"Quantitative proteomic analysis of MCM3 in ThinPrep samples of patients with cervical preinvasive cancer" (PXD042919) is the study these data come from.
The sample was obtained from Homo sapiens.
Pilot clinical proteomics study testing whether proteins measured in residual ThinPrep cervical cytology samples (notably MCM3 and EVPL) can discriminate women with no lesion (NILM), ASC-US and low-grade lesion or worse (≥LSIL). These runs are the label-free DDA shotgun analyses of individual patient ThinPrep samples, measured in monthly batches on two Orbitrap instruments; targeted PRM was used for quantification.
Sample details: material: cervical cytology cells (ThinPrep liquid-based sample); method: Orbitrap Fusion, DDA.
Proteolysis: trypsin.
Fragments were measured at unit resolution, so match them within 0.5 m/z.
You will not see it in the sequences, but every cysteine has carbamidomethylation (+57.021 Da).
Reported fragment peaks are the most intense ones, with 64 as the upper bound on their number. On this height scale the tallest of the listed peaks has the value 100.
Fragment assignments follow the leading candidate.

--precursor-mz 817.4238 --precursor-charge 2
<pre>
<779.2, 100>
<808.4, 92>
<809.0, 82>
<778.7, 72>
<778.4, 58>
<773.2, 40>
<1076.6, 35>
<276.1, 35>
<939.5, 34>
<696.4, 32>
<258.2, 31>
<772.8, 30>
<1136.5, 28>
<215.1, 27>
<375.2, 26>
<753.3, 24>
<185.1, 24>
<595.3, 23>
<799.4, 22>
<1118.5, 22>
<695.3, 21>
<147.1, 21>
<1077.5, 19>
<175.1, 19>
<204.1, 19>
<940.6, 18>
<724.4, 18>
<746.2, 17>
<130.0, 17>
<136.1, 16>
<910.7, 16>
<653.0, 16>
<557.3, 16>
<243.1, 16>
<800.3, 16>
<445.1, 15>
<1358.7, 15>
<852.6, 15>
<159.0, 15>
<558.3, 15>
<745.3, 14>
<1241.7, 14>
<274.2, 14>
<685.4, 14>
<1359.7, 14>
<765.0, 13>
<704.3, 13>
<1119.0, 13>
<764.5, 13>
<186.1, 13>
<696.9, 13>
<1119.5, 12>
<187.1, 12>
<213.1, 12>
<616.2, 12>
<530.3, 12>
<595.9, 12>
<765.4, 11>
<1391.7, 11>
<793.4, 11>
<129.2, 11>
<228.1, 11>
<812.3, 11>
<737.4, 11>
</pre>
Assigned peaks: 130.0 [y1-NH3], 136.1 [imm Y], 147.1 [y1], 215.1 [a2], 243.1 [b2], 258.2 [y2-H2O], 276.1 [y2], 375.2 [y3], 445.1 [b4], 595.3 [y10++], 653.0 [y11++], 695.3 [b6], 696.4 [y12++], 724.4 [y6], 808.4 [prec-H2O++], 852.6 [y7], 939.5 [y8], 940.6 [y8 isotope], 1076.6 [y9], 1077.5 [y9 isotope], 1241.7 [b11-H2O], 1358.7 [b12], 1359.7 [b12 isotope], 1391.7 [y12]
Peptide candidates:
  ELSDLHSKYSVVEK: 99%
Molecular formula: C72H116N18O25
Mass error: -1.7 ppm
Share of listed intensity explained: 40%
Bond coverage: 10 of 13
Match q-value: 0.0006
Neutral mass: 1632.833 Da